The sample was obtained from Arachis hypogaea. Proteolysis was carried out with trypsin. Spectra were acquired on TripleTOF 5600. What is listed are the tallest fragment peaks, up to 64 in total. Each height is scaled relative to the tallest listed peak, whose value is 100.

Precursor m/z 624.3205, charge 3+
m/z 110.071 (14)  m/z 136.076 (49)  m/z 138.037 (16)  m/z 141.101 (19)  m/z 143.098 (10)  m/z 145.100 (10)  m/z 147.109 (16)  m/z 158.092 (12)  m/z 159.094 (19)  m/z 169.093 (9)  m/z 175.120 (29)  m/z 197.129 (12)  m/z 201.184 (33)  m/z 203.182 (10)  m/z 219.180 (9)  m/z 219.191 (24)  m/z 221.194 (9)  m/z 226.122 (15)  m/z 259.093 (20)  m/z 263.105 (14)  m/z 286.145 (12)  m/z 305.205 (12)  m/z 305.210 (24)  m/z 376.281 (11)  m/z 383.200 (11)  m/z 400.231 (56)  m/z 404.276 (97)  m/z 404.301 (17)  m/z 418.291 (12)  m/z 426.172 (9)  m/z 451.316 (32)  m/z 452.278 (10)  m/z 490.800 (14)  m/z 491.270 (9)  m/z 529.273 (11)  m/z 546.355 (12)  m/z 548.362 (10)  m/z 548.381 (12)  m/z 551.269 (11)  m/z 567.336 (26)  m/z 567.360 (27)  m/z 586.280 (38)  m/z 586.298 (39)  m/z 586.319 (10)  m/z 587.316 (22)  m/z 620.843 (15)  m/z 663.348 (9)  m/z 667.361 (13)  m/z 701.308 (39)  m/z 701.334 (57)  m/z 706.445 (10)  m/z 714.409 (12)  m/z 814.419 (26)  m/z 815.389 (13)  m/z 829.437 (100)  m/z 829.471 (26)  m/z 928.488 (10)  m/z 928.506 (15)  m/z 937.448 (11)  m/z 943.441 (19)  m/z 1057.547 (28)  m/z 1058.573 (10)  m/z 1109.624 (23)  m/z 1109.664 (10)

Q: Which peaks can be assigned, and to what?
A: {"175.120": "y1", "400.231": "y4", "529.273": "y5", "586.298": "y6", "701.334": "y7", "814.419": "y8", "943.441": "y9", "404.276": "b1", "567.336": "b2", "714.409": "b3", "829.437": "b4", "928.506": "b5", "1057.547": "b6", "158.092": "y1-NH3", "383.200": "y4-NH3", "376.281": "a1", "136.076": "imm(Y)", "305.210": "tag ion"}

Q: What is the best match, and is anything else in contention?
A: (+304.21)-VYFDVEIDGEPAGR (confident)